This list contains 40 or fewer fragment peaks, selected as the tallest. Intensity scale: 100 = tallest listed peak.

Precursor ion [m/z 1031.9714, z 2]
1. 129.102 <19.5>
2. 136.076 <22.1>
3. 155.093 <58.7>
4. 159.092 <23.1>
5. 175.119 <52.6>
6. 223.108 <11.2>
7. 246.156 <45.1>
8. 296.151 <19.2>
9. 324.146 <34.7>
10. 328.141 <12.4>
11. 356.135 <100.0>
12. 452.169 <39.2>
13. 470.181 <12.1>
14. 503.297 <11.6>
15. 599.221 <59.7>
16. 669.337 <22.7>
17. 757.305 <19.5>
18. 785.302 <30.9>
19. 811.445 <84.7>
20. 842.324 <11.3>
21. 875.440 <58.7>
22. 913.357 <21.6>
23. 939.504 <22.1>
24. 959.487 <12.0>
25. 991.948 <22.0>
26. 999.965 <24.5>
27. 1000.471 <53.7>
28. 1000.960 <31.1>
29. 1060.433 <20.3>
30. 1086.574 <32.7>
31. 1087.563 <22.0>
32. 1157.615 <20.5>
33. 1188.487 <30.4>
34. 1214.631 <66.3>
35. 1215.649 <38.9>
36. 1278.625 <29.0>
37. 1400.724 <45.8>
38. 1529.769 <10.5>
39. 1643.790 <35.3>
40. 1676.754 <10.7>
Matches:
1. HW(diox)NEWGAFQPQM(ox)QSLR, favoured
2. HW(diox)NEWGAFQP(ox)QMQSLR, outside chance
The doubt is over which residue is modified.
Organism: Homo sapiens | Precursor neutral mass: 2061.928 Da
Interpreted peaks (first sequence):
175.119 → y1
503.297 → y4
875.440 → y7
1278.625 → y11
356.135 → b2
470.181 → b3
599.221 → b4
785.302 → b5
842.324 → b6
913.357 → b7
1060.433 → b8
1188.487 → b9
811.445 → y7-CH4SO
939.504 → y8-CH4SO
1086.574 → y9-CH4SO
1157.615 → y10-CH4SO
1214.631 → y11-CH4SO
1643.790 → y14-CH4SO
452.169 → b3-H2O
328.141 → a2
757.305 → a5
999.965 → p-CH4SO 2+
159.092 → Imm-W
1000.471 → p-CH4SO 2+ M+1

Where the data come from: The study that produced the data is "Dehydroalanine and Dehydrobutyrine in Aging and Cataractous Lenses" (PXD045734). Sample origin: Homo sapiens. The sample: material: lens fiber cells; extract: urea-soluble fraction; lens region: inner nucleus. Digestion enzyme: trypsin. The measurements used Q Exactive as the mass spectrometer and HCD for fragmentation.